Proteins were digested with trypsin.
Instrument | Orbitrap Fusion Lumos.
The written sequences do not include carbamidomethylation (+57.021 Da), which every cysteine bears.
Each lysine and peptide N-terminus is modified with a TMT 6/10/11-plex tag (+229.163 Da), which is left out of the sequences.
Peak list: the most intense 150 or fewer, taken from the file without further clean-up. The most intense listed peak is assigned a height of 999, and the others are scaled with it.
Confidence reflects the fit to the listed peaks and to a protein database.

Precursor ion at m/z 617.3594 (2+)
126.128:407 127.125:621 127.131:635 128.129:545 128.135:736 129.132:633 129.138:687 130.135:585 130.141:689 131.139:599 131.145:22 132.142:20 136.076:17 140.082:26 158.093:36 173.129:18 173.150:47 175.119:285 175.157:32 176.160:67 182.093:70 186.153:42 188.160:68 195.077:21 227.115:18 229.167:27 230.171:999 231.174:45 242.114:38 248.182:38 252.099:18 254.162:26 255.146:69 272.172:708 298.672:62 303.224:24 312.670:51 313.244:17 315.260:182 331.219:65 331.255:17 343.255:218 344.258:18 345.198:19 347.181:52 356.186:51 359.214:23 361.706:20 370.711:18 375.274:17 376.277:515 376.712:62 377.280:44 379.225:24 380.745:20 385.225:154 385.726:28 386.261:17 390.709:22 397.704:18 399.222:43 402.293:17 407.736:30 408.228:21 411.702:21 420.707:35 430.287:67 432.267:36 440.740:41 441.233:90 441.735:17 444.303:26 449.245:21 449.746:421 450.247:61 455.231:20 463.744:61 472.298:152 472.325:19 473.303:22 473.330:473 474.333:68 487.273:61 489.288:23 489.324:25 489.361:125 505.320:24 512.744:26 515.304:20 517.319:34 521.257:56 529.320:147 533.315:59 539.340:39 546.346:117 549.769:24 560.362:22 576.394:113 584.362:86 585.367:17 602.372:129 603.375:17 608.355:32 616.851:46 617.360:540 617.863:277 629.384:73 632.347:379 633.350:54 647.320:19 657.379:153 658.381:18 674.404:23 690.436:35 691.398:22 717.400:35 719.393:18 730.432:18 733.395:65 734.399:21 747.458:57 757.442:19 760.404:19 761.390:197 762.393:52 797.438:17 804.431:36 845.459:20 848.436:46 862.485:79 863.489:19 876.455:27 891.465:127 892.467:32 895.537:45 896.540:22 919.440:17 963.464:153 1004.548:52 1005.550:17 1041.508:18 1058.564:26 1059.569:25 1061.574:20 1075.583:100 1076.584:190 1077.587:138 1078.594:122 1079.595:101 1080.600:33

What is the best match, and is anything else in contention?
LSSDEPK
Estimated confidence: near certain, 99%

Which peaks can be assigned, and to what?
126.128: reporter; 127.125: reporter; 127.131: reporter; 128.129: reporter; 128.135: reporter; 129.132: reporter; 129.138: reporter; 130.135: reporter; 130.141: reporter; 131.139: reporter; 131.145: reporter; 132.142: reporter 13C; 230.171: tag ion; 231.174: tag ion 13C; 315.260: a1; 343.255: b1; 344.258: b1 13C; 376.277: y1; 377.280: y1 13C; 402.293: a2; 430.287: b2; 473.330: y2; 474.333: y2 13C; 489.324: a3; 517.319: b3; 584.362: y3-H2O; 585.367: y3-H2O 13C; 602.372: y3; 603.375: y3 13C; 608.355: precursor-H2O++; 617.360: precursor++; 617.863: precursor++ 13C; 632.347: b4; 633.350: b4 13C; 717.400: y4; 733.395: a5; 734.399: a5 13C; 761.390: b5; 762.393: b5 13C; 804.431: y5; 891.465: y6; 892.467: y6 13C

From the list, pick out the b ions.
b1, b2, b3, b4 and b5.

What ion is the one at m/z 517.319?
Ion: b3. m/z: 517.319. Corresponds to the first 3 residues (LSS), charge 1+.

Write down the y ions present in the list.
y1, y2, y3, y4, y5 and y6.